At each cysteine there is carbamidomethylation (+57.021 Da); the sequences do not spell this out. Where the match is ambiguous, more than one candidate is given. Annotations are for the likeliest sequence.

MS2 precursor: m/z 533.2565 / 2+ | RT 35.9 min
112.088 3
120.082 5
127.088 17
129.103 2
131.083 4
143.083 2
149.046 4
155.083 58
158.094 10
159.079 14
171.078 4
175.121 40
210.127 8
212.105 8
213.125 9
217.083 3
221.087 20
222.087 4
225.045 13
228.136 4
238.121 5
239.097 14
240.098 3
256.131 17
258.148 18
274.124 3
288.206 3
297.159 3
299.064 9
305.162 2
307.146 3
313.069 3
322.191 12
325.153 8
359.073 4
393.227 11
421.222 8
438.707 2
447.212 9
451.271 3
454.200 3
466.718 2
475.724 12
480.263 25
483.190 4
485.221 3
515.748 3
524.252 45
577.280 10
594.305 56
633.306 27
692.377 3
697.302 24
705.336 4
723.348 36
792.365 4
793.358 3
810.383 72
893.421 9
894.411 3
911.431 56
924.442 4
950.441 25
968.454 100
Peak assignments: y1 (175.12), y2 (322.19), y3 (393.23), y4 (480.26), y5 (594.31), y6 (723.35), y7 (810.38), y8 (911.43), y9 (968.45), b2 (155.08), b3 (256.13), y1-NH3 (158.09), y2-NH3 (305.16), y5-NH3 (577.28), y6-H2O (705.34), y7-H2O (792.37), y7-NH3 (793.36), y8-H2O (893.42), y8-NH3 (894.41), y8-H2O^2 (447.21), y9-H2O (950.44), y9-H2O^2 (475.72), b3-H2O (238.12), b4-H2O (325.15), b5-H2O (454.20), a2 (127.09), a3 (228.14), p-H2O^2 (524.25), internal GT-CO (131.08), internal GT (159.08), internal SE (217.08), R-NH3 immonium (112.09), F immonium (120.08)
Assignment: PGTSENSAFR, high
Modified residues: none
Formula: C44H68N14O17
Precursor error: +9.2 ppm
Explained intensity: 76%
Bonds covered: 9 of 9
Protein: Bone morphogenetic protein 4 (BMP4, P12644)
Protein positions: 130-139
Taxon: Homo sapiens
Neutral mass: 1064.498 Da

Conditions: The material is from Homo sapiens. The spectra were recorded with HCD fragmentation.